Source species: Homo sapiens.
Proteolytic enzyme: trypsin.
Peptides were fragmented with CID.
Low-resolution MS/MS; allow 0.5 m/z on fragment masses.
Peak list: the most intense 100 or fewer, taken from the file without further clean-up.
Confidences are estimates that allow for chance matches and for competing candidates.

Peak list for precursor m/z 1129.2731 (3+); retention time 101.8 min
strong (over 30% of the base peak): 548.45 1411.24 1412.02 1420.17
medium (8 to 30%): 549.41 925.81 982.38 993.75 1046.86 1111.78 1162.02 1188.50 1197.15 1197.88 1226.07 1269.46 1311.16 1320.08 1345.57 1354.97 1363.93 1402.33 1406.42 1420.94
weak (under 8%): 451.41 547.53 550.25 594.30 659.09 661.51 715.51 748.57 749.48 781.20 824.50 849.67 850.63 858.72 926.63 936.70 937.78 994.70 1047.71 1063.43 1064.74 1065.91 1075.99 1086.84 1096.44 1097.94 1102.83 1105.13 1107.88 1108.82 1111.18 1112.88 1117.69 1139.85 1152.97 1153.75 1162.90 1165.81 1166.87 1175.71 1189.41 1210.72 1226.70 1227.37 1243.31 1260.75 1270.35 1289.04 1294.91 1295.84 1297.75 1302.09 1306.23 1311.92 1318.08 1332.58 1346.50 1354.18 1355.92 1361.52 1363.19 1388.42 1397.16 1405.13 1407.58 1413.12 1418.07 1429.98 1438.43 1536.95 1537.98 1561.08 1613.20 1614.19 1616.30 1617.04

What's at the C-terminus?
That is lysine (K).

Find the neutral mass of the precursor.
A neutral mass of 3384.797 Da follows from (m/z − 1.00728) × 3.

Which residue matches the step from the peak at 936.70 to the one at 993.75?
Measured gap 57.05 versus residue mass 57.02: a match to glycine (G).

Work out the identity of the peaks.
451.41 y1 +K(tmtpro), 548.45 y2 +P, 661.51 y3 +I, 748.57 y4 +S, 849.67 y5 +T, 936.70 y6 +S, 993.75 y7 +G, 1064.74 y8 +A, 1165.81 y9 +T, 1536.95 y12 +LEE, 1429.98 b7, 925.81 b11++, 982.38 b12++ +L, 1046.86 b13++ +E, 1111.18 b14++ +E, 1162.02 b15++ +T, 1197.15 b16++ +A, 1226.07 b17++ +G, 1269.46 b18++ +S, 1320.08 b19++ +T, 1363.19 b20++ +S, 1420.17 b21++ +I, 1188.50 b16-H2O++ or b16-NH3++, 549.41 y2 M+1, 749.48 y4 M+1, 850.63 y5 M+1, 994.70 y7 M+1, 1065.91 y8 M+1, 1166.87 y9 M+1, 1537.98 y12 M+1

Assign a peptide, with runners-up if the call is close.
1. (tmtpro)-SFSK(tmtpro)EELMSSDLEETAGSTSIPK(tmtpro) (almost certain, 99%)

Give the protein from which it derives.
Nucleolar protein 56 (NOP56, O00567), residues 511 to 533.

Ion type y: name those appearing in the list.
y1, y2, y3, y4, y5, y6, y7, y8, y9 and y12.